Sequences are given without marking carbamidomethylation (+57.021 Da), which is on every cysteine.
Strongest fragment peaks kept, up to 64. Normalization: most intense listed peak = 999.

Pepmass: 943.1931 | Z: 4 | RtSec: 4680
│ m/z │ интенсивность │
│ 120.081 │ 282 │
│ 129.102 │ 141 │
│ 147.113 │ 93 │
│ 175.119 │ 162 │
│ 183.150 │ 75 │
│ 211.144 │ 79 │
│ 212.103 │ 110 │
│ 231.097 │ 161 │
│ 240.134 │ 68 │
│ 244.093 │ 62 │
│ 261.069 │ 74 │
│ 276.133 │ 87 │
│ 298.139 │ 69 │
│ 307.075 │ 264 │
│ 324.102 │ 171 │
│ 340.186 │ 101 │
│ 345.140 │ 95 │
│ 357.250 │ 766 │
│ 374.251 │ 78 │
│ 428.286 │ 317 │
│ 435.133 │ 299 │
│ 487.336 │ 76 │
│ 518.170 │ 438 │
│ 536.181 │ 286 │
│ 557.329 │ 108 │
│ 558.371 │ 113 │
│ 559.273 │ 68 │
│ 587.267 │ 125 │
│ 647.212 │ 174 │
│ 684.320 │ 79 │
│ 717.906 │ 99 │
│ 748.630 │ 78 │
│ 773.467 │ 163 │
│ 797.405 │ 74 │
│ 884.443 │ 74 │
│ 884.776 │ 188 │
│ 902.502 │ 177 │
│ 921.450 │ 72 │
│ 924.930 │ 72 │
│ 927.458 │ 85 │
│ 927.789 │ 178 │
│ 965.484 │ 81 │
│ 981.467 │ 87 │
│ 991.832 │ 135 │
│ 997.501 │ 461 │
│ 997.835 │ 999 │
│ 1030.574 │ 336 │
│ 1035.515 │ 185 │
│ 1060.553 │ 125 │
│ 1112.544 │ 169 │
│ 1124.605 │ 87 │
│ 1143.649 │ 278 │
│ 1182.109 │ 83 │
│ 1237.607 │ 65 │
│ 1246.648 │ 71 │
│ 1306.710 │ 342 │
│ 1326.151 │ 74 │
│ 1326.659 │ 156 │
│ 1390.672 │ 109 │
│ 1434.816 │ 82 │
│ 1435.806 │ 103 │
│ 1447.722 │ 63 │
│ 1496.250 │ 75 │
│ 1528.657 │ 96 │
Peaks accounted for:
ion	m/z
F immonium	120.081
y1	175.119
internal PLE	340.186
internal TEN	345.140
y3	374.251
y4	487.336
y5	558.371
y12++	717.906
y7	773.467
y22+++	884.443
y22+++ 13C	884.776
y8	902.502
y23+++	927.458
y23+++ 13C	927.789
y25+++	997.501
y25+++ 13C	997.835
y9	1030.574
y26+++	1035.515
y18++	1060.553
y19++	1124.605
y10	1143.649
y20++	1182.109
y11	1306.710
y22++	1326.151
y22++ 13C	1326.659
y23++	1390.672
y12	1434.816
Peptide candidates: {"CFQTENPLECQDKGEEELQKYIQESQALAKR": 0.90}
Modified residues: only the fixed ones
Molecular formula: C159H253N45O57S2
Theoretical neutral mass: 3768.7723 Da
Share of listed intensity explained: 49%
Backbone bonds with an ion: 17 of 30
Source protein: Alpha-fetoprotein (AFP, P02771)

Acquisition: The material is from Homo sapiens. The sample: clinical group: histologically normal; time: fetal; material: gut; extract: basic reversed-phase peptide fractionation; method: basic reversed-phase fractionation, LTQ Orbitrap Elite; fraction: 09. Digest: trypsin. Acquired with HCD fragmentation.